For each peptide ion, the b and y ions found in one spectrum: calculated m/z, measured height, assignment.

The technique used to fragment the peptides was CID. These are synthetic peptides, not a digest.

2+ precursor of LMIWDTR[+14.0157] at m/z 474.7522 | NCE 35
189.135 2 y1
245.132 42 b2
290.182 6 y2
352.690 23 y5^2+
358.216 16 b3
405.209 10 y3
418.210 3 y6^2+
544.295 4 b4
591.289 54 y4
659.322 4 b5
704.373 100 y5
835.413 3 y6

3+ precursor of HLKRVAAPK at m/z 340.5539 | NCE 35
147.113 14 y1
193.624 2 y4^2+
244.166 16 y2
251.150 38 b2
268.177 25 b4^2+
317.711 7 b5^2+
321.208 9 y6^2+
379.245 4 b3
385.256 30 y7^2+
386.240 4 y4
388.748 100 b7^2+
437.275 73 b8^2+
441.798 38 y8^2+
485.308 4 y5
641.409 4 y6

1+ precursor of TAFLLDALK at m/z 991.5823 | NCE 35
320.160 15 b3
331.234 21 y3
433.245 18 b4
446.261 39 y4
546.329 15 b5
559.345 30 y5
661.356 28 b6
672.429 38 y6
732.393 100 b7
819.497 44 y7
845.477 46 b8
890.535 4 y8

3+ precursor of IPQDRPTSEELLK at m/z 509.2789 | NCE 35
536.803 3 y9^2+
577.278 5 b10^2+
594.317 8 y10^2+
633.820 5 b11^2+
658.346 49 y11^2+
707.383 100 b6

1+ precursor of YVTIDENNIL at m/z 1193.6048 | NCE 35
359.229 1 y3
473.272 4 y4
602.314 3 y5
717.341 5 y6
721.340 5 b6
830.425 7 y7
835.383 5 b7
931.473 24 y8
949.426 20 b8
1062.510 100 b9

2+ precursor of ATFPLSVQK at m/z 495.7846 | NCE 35
147.113 1 y1
173.092 4 b2
275.171 2 y2
320.160 3 b3
336.208 6 y6^2+
374.240 2 y3
409.742 100 y7^2+
417.213 3 b4
460.266 3 y8^2+
461.272 4 y4
530.297 2 b5
574.356 3 y5
617.329 2 b6
671.409 79 y6
716.398 2 b7
818.477 21 y7
844.456 4 b8

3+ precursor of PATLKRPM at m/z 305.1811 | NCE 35
150.058 2 y1
169.097 11 b2
247.111 20 y2
256.166 3 b5^2+
266.157 5 y4^2+
270.145 17 b3
322.699 14 y5^2+
334.216 15 b6^2+
373.223 34 y6^2+
383.229 24 b4
403.212 38 y3
408.742 100 y7^2+
531.307 11 y4

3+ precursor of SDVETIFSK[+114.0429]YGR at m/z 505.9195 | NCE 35
175.119 8 y1
203.066 18 b2
232.140 4 y2
302.135 8 b3
319.174 6 y4^2+
362.690 14 y5^2+
395.204 15 y3
431.177 6 b4
436.225 28 y6^2+
492.767 8 y7^2+
532.225 3 b5
543.291 30 y8^2+
561.277 3 b9^2+
607.812 62 y9^2+
637.342 7 y4
642.809 3 b10^2+
645.309 8 b6
657.346 100 y10^2+
671.320 2 b11^2+
714.859 8 y11^2+
724.374 5 y5
792.377 3 b7
871.442 5 y6

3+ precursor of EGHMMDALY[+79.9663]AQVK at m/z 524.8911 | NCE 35
187.071 1 b2
228.089 1 b4^2+
246.181 5 y2
344.657 4 y5^2+
351.123 2 b6^2+
374.240 6 y3
386.641 9 b7^2+
401.199 48 y6^2+
436.717 19 y7^2+
443.183 27 b8^2+
445.277 35 y4
455.171 2 b4
494.231 5 y8^2+
559.751 1 y9^2+
564.698 13 b9^2+
586.211 3 b5
600.217 3 b10^2+
625.271 1 y10^2+
664.246 10 b11^2+
688.307 100 y5
693.801 2 y11^2+
701.238 7 b6
713.780 6 b12^2+
722.312 2 y12^2+
772.275 25 b7
801.391 13 y6
885.359 3 b8

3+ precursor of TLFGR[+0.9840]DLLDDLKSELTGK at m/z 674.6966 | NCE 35
215.139 4 b2
362.207 3 b3
438.263 2 y8^2+
495.777 1 y9^2+
553.290 1 y10^2+
609.832 2 y11^2+
634.341 1 y6
666.374 2 y12^2+
723.888 9 y13^2+
802.912 3 b14^2+
830.941 22 y15^2+
904.475 100 y16^2+

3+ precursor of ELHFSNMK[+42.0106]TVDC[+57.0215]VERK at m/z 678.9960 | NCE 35
303.214 7 y2
346.181 17 y5^2+
380.193 4 b3
403.695 2 y6^2+
432.257 3 y3
453.229 2 y7^2+
503.753 2 y8^2+
527.261 2 b4
531.325 2 y4
565.769 1 b9^2+
588.806 3 y9^2+
614.293 1 b5
615.303 4 b10^2+
654.326 3 y10^2+
672.816 100 b11^2+
691.356 4 y5
711.347 5 y11^2+
728.336 2 b6
754.863 39 y12^2+
806.383 8 y6
828.398 67 y13^2+
859.377 3 b7
866.887 1 b14^2+
896.927 13 y14^2+
905.451 3 y7
944.938 6 b15^2+
1006.499 4 y8
1029.482 1 b8
1344.625 1 b11

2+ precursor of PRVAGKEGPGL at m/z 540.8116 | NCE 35
189.123 1 y2
254.161 14 b2
286.176 20 y3
329.182 2 y7^2+
343.198 14 y4
353.230 7 b3
369.716 2 b7^2+
398.227 3 b8^2+
414.235 1 y9^2+
424.267 14 b4
446.754 9 b9^2+
472.240 3 y5
475.264 100 b10^2+
481.288 9 b5
492.285 11 y10^2+
600.335 3 y6
609.383 34 b6
657.357 9 y7
728.394 9 y8
738.426 26 b7
795.447 31 b8
827.462 17 y9
949.521 2 b10

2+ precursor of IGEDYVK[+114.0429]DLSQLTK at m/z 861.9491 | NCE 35
248.160 3 y2
300.155 2 b3
361.245 9 y3
415.182 11 b4
489.303 10 y4
523.796 3 y8^2+
573.330 4 y9^2+
576.335 32 y5
578.246 5 b5
654.862 6 y10^2+
677.314 13 b6
689.419 31 y6
712.375 12 y11^2+
738.372 1 b12^2+
776.896 9 y12^2+
788.896 5 b13^2+
804.446 100 y7
805.407 52 y13^2+
919.452 24 b7
1034.479 15 b8
1046.584 87 y8
1145.652 38 y9
1147.563 18 b9
1234.595 8 b10
1308.716 18 y10
1362.654 8 b11
1423.743 5 y11
1475.738 12 b12
1576.785 7 b13

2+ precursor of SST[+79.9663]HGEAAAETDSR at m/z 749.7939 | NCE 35
262.151 100 y2
377.178 8 y3
478.226 32 y4
493.144 12 b4
550.166 5 b5
572.255 96 y11^2+
607.268 26 y5
662.738 11 b13^2+
678.305 51 y6
679.208 42 b6
706.278 5 y13^2+
820.380 57 y8
821.283 34 b8
892.320 12 b9
949.422 27 y9
1006.444 84 y10
1021.362 18 b10
1122.410 4 b11
1143.503 7 y11
1237.437 57 b12